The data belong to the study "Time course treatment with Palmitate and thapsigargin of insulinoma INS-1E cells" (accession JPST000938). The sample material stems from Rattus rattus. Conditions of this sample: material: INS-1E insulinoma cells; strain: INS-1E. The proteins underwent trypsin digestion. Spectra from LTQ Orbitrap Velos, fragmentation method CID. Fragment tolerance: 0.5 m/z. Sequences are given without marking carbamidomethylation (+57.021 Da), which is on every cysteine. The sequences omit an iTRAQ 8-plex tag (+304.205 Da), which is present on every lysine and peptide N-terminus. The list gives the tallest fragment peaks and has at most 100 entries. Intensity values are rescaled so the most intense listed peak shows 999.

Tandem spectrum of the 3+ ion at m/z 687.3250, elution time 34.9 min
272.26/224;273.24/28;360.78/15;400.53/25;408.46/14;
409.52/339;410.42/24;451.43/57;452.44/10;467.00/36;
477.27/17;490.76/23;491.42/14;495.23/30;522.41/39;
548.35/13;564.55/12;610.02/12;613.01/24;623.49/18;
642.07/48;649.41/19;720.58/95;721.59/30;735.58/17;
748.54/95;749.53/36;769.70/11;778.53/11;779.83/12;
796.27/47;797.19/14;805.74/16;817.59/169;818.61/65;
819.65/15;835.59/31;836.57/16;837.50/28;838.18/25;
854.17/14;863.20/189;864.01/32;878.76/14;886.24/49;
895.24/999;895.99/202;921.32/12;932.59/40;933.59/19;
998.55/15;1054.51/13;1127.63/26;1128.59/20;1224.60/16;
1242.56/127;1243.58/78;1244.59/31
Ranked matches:
1. TTLDRM[Oxidation]EDFEDDPR	70%
2. another sequence or form	30%
Precursor neutral mass: 2058.953 Da
Ion assignments: [(272.26, "y2"), (642.07, "b8^2"), (720.58, "y11^2"), (837.50, "b11^2"), (895.24, "b12^2")]